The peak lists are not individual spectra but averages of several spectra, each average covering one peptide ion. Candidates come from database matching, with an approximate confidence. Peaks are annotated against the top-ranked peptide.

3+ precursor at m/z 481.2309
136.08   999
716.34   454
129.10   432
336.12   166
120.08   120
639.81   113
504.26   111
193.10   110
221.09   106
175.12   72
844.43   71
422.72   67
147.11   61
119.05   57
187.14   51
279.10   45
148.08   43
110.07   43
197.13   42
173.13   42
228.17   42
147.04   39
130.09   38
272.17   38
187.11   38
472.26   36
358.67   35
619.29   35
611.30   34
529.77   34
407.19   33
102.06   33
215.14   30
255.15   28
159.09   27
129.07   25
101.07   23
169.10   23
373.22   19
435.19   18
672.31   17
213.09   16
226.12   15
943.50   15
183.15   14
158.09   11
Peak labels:
- y1, 175.12
- y2, 272.17
- y3, 373.22
- y4, 504.26
- y5, 619.29
- y6, 716.34
- y6++, 358.67
- y7, 844.43
- y7++, 422.72
- y8, 943.50
- y8++, 472.26
- y9++, 529.77
- y10++, 611.30
- y11++, 639.81
- b2, 221.09
- y1-NH3, 158.09
- y2-NH3, 255.15
- a2, 193.10
- internal PD, 213.09
- internal VK, 228.17
- internal YD, 279.10
- internal GYD, 336.12
- internal GYDV, 435.19
- Imm-Y, 136.08
Suggested sequence: YGYDVKPDMTPR
Posterior probability: 99%
Modifications: none | Molecular formula: C64H96N16O20S | Calculated monoisotopic mass: 1440.6708 Da | Intensity explained: 68%

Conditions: The specimen is from Escherichia coli. Fragment ions were generated by HCD.